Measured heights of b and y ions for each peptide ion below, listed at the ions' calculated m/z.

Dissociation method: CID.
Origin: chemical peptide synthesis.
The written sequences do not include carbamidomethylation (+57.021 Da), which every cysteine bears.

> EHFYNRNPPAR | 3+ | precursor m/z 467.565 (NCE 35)
220.634 9 y4++
267.109 7 b2
343.209 3 y3
355.706 3 y6++
412.728 14 y7++
414.177 4 b3
424.196 17 b6++
440.262 6 y4
481.217 2 b7++
494.260 34 y8++
554.305 3 y5
567.794 100 y9++

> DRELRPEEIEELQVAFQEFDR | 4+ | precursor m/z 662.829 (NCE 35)
257.635 1 b4++
272.135 1 b2
290.146 3 y2
347.661 3 y5++
401.178 2 b3
421.196 13 y6++
423.214 2 b10+++
437.214 15 y3
448.733 2 b7++
456.714 6 y7++
466.228 4 b11+++
503.923 18 b12+++
506.248 11 y8++
513.254 3 b8++
514.262 2 b4
546.609 25 b13+++
566.257 24 y4
569.796 3 b9++
570.278 9 y9++
579.632 99 b14+++
603.311 85 b15+++
626.820 5 y10++
634.318 11 b10++
652.334 13 b16+++
670.363 1 b5
694.315 22 y5
695.020 15 b17+++
698.839 38 b11++
712.352 1 y17+++
738.034 32 b18+++
750.046 1 y18+++
755.381 25 b12++
767.416 2 b6
787.057 9 b19+++
812.404 3 y13++
819.410 100 b13++
825.399 12 b20+++
841.384 50 y6
868.944 48 b14++
876.926 1 y14++
896.458 7 b7
904.463 62 b15++
912.421 27 y7
977.997 12 b16++
1011.489 10 y8
1042.026 3 b17++
1106.548 4 b18++

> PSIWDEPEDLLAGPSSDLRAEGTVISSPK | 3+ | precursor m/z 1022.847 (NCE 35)
418.230 2 y4
484.255 3 b4
531.314 3 y5
599.282 12 b5
629.362 5 y12++
630.382 7 y6
686.875 1 y13++
728.325 5 b6
730.391 4 y14++
731.430 2 y7
773.907 3 y15++
788.451 2 y8
822.434 12 y16++
825.378 3 b7
850.944 21 y17++
886.463 17 y18++
943.005 12 y19++
954.420 10 b8
988.531 10 y10
999.547 32 y20++
1057.060 9 y21++
1069.447 33 b9
1121.582 9 y22++
1140.045 2 b21++
1144.632 6 y11
1168.556 4 b22++
1170.108 100 y23++
1182.531 4 b10
1219.079 2 b23++
1234.629 40 y24++
1257.716 2 y12
1292.143 16 y25++
1295.615 4 b11
1325.156 1 b25++
1366.652 7 b12
1368.672 2 b26++
1372.743 5 y13
1385.182 46 y26++
1412.188 3 b27++
1423.674 1 b13
1441.724 10 y27++
1459.775 2 y14
1460.714 5 b28++
1485.241 2 y28++
1700.881 1 y17

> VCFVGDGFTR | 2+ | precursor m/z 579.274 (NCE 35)
260.106 31 b2
276.167 3 y2
407.175 27 b3
423.235 2 y3
449.725 2 y8++
480.257 11 y4
506.243 20 b4
529.740 19 y9++
563.265 4 b5
595.283 8 y5
652.305 56 y6
678.292 5 b6
751.373 36 y7
882.381 3 b8
898.442 100 y8
983.429 1 b9
1058.472 1 y9

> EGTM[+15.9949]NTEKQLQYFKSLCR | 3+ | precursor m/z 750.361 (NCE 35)
332.184 8 y5++
335.150 8 y2
405.718 15 y6++
448.234 15 y3
487.250 46 y7++
535.266 100 y4
551.279 23 y8++
607.821 15 y9++
638.796 8 b11++
663.361 85 y5
671.850 23 y10++
720.327 38 b12++
735.898 38 y11++
779.288 8 b7
800.419 31 y12++
810.429 62 y6
850.943 54 y13++
907.965 62 y14++
973.492 77 y7
981.482 23 y15++
1037.982 8 b17++
1101.551 23 y8

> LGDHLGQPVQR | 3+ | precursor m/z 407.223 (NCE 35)
171.113 2 b2
175.119 5 y1
250.153 86 y4++
286.140 2 b3
303.178 28 y2
361.185 38 b7++
409.711 4 b8++
423.199 4 b4
459.246 15 b9++
467.764 1 y8++
499.299 100 y4
525.278 8 y9++
536.283 6 b5
553.789 35 y10++
593.304 3 b6
684.379 1 y6
721.363 31 b7

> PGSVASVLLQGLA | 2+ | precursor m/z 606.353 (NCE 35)
203.139 6 y2
260.160 17 y3
388.219 44 y4
412.219 28 b5
499.251 22 b6
501.303 50 y5
598.320 100 b7
614.387 50 y6
711.404 56 b8
713.456 17 y7
800.488 22 y8
824.488 61 b9
871.525 17 y9
952.546 50 b10
1009.568 72 b11